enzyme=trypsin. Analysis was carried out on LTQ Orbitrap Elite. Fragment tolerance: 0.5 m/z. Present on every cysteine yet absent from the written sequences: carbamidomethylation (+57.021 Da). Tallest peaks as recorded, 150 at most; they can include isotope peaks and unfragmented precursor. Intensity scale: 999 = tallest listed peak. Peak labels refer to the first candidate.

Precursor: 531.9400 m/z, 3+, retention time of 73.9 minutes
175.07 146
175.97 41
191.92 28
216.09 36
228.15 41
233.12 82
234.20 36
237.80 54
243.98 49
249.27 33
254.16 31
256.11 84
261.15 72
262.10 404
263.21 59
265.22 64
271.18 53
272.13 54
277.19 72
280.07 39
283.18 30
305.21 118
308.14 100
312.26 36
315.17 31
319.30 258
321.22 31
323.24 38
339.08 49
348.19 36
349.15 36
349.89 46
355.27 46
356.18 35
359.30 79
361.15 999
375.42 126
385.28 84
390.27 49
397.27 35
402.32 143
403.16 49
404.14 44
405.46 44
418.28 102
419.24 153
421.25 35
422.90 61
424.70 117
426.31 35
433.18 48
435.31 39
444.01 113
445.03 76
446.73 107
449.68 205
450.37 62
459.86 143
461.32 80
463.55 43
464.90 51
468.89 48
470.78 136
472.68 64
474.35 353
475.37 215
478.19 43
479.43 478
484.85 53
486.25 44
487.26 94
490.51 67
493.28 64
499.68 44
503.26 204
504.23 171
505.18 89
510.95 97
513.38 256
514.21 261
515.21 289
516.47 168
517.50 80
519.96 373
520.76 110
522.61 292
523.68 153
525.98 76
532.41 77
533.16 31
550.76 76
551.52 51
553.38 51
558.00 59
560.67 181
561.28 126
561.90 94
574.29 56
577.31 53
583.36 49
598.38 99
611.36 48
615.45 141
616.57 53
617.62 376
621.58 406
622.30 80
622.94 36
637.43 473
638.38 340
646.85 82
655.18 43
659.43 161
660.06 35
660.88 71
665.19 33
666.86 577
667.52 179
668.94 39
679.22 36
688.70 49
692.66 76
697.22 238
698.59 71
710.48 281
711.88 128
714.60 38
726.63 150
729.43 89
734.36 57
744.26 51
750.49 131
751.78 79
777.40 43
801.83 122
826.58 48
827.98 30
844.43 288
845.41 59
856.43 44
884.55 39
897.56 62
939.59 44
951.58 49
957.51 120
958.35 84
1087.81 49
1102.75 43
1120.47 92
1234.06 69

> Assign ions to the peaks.
175.07 -> y1 | 262.10 -> y2 | 361.15 -> y3 | 474.35 -> y4 | 637.43 -> y5 | 319.30 -> y5++ | 750.49 -> y6 | 897.56 -> y7 | 449.68 -> y7++ | 621.58 -> y10++ | 265.22 -> b2 | 598.38 -> b5 | 697.22 -> b6 | 844.43 -> b7 | 957.51 -> b8 | 479.43 -> b8++ | 1120.47 -> b9 | 560.67 -> b9++ | 617.62 -> b10++ | 666.86 -> b11++ | 710.48 -> b12++ | 845.41 -> b7 isotope | 958.35 -> b8 isotope

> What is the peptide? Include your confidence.
1) YTSDMVFLYLVSR (90%)

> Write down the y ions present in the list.
y1, y2, y3, y4, y5, y6, y7 and y10.

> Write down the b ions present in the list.
b2, b5, b6, b7, b8, b9, b10, b11 and b12.

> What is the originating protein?
Uncharacterized protein (Tb10.406.0510, Q389T7), residues 188 to 200.